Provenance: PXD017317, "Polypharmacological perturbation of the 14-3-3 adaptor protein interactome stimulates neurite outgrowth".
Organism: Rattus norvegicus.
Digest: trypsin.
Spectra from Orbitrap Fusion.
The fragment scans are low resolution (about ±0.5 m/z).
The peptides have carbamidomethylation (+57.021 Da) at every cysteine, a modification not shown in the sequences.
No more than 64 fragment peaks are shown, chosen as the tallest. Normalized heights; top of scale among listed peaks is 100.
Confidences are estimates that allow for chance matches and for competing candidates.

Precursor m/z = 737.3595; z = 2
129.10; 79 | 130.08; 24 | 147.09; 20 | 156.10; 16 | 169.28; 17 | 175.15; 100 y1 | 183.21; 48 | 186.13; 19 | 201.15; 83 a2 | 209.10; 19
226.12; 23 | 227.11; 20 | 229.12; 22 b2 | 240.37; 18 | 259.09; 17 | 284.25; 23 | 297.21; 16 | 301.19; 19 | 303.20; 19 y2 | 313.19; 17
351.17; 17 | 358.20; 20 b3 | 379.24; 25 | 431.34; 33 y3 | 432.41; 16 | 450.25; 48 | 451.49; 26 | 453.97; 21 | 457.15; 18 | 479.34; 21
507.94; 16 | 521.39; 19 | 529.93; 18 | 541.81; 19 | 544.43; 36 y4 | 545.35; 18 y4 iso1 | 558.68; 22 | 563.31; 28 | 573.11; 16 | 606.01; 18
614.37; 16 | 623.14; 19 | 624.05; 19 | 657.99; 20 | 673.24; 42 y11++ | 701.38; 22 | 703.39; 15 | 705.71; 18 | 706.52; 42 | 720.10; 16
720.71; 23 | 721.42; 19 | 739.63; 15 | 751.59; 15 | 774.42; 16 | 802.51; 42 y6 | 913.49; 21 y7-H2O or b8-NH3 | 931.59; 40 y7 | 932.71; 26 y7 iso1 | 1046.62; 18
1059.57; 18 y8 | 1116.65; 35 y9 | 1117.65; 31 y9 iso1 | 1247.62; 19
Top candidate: EVEGQEEELKQR (99%)
Modified residues: none; Molecular formula: C60H100N18O25; Precursor error: -4.2 ppm